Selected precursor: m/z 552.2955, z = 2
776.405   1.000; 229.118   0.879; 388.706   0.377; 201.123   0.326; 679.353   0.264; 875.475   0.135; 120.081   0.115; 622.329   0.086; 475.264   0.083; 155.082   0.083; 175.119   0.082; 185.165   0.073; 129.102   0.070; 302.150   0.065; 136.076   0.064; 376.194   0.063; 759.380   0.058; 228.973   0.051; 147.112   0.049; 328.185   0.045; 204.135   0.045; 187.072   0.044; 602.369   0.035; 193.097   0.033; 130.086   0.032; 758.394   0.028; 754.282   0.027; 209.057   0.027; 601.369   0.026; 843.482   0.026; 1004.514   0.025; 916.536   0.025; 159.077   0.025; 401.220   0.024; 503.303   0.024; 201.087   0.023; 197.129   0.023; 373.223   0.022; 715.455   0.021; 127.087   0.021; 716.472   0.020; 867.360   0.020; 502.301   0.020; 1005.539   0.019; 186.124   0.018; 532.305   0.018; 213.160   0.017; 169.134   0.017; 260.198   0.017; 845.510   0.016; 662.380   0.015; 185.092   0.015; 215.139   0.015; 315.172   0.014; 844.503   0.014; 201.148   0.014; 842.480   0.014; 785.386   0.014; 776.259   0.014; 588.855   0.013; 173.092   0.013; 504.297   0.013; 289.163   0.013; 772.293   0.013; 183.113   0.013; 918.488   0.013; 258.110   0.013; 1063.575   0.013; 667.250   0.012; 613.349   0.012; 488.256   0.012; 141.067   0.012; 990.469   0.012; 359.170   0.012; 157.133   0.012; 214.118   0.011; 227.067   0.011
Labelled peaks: 120.081 is F immonium | 127.087 is int PG-CO | 155.082 is int PG | 169.134 is int VP-CO | 175.119 is y1 | 197.129 is int VP | 201.123 is a2 | 229.118 is b2 | 289.163 is y2 | 302.150 is int PGF | 328.185 is b3 | 359.170 is y3-NH3 | 376.194 is y3 | 388.706 is y7²⁺ | 401.220 is int VPGF | 475.264 is y4 | 622.329 is y5 | 679.353 is y6 | 758.394 is y7-H2O | 759.380 is y7-NH3 | 776.405 is y7 | 875.475 is y8 | 1004.514 is y9
Proposed peptides:
- VEVPGFVSNR (very high, 99%)
Modifications: none
Elemental formula: C49H78N14O15
Monoisotopic mass: 1102.5771 Da
Share of listed intensity explained: 76%
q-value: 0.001
Residues the ladder does not order: none

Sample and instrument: Sample conditions: organism: Metallosphaera javensis and Candidatus Micrarchaeota ARM-1; material: whole cells; treatment: co-culture with symbiont ARM-1. The proteins had been digested by trypsin. Spectra from Orbitrap Exploris 480, fragmentation method HCD.